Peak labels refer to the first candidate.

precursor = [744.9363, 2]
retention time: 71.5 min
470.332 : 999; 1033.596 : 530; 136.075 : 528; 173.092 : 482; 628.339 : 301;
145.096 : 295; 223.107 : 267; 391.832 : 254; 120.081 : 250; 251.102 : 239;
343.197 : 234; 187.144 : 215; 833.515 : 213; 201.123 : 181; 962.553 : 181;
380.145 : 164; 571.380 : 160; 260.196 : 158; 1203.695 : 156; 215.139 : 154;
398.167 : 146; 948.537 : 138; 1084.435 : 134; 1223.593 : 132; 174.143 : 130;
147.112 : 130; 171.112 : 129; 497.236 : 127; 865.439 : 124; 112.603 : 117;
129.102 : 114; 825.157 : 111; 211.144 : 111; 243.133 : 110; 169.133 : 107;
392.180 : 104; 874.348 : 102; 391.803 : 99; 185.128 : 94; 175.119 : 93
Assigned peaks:
147.112  y1 +K
260.196  y2 +L
470.332  y4 +PI
571.380  y5 +T
833.515  y7 +YV
962.553  y8 +E
1033.596  y9 +A
1203.695  y11 +GL
173.092  b2 +TA
343.197  b4 +LG
129.102  y1-H2O
145.096  a2
171.112  LG internal
185.128  AL internal
201.123  VT internal
211.144  PI internal
392.180  EYV internal
136.075  imm(Y)
Possible peptides: {"TALGLAEYVTPILK": 0.99}
PTMs: none
Error: -1.3 ppm
Species: Schistosoma mansoni
Neutral mass: 1487.858 Da

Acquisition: The sample comes from Schistosoma mansoni. Sample conditions: material: esophageal fragment of adult worm; time: adult, 45 days after mouse infection. The digestion used trypsin. MS used: Q Exactive HF.